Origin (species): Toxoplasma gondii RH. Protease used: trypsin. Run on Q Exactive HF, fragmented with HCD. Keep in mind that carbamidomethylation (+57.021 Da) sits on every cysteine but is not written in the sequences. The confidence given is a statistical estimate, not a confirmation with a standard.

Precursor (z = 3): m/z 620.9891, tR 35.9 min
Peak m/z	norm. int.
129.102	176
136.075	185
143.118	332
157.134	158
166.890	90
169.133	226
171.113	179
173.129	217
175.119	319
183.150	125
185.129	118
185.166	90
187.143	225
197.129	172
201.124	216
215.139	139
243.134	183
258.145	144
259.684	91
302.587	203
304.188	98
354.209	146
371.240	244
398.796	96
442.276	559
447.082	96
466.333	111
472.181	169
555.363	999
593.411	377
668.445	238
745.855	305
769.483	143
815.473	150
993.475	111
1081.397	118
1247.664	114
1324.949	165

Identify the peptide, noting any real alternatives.
#1 GLSPVCDYEATILAPVR: 99%

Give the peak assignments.
immonium Y	136.075
a2	143.118
internal-LA-CO	157.134
internal-PV-CO	169.133
b2	171.113
internal-LS-CO	173.129
y1	175.119
internal-LA	185.129
internal-TI-CO	187.143
internal-PV	197.129
internal-LS	201.124
internal-TI	215.139
b3	258.145
y3-NH3	354.209
y3	371.240
y4	442.276
y5	555.363
y6	668.445
y11	1247.664

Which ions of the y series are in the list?
y1, y3, y4, y5, y6 and y11.